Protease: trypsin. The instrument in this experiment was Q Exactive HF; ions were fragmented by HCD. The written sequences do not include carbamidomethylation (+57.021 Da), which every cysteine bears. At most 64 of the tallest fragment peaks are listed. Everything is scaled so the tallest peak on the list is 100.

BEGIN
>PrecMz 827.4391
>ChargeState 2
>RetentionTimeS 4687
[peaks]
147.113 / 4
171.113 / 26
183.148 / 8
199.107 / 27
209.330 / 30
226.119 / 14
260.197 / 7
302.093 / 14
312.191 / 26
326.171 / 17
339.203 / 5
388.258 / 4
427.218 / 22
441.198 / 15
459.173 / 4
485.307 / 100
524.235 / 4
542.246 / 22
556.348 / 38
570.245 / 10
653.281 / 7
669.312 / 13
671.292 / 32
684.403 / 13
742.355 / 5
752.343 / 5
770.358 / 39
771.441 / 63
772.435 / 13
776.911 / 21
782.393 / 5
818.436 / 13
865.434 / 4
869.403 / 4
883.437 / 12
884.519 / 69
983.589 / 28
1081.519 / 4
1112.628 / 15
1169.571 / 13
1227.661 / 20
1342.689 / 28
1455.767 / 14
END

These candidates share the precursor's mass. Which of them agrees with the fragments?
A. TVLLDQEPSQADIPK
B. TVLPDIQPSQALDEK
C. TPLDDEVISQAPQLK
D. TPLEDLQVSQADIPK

The answer is C, TPLDDEVISQAPQLK.

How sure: 99%
Fragment assignments:
| m/z | ion |
|---|---|
| 147.113 | y1+ |
| 171.113 | a2+ |
| 199.107 | b2+ |
| 226.119 | internal PQ |
| 260.197 | y2+ |
| 312.191 | b3+ |
| 326.171 | internal PLD |
| 339.203 | internal PQL |
| 388.258 | y3+ |
| 427.218 | b4+ |
| 441.198 | internal PLDD |
| 459.173 | internal DDEV |
| 485.307 | y4+ |
| 524.235 | b5-H2O+ |
| 542.246 | b5+ |
| 556.348 | y5+ |
| 570.245 | internal PLDDE |
| 653.281 | b6-H2O+ |
| 669.312 | internal PLDDEV |
| 671.292 | b6+ |
| 684.403 | y6+ |
| 752.343 | b7-H2O+ |
| 770.358 | b7+ |
| 771.441 | y7+ |
| 776.911 | y14++ |
| 818.436 | precursor-H2O++ |
| 865.434 | b8-H2O+ |
| 883.437 | b8+ |
| 884.519 | y8+ |
| 983.589 | y9+ |
| 1081.519 | b10-NH3+ |
| 1112.628 | y10+ |
| 1169.571 | b11+ |
| 1227.661 | y11+ |
| 1342.689 | y12+ |
| 1455.767 | y13+ |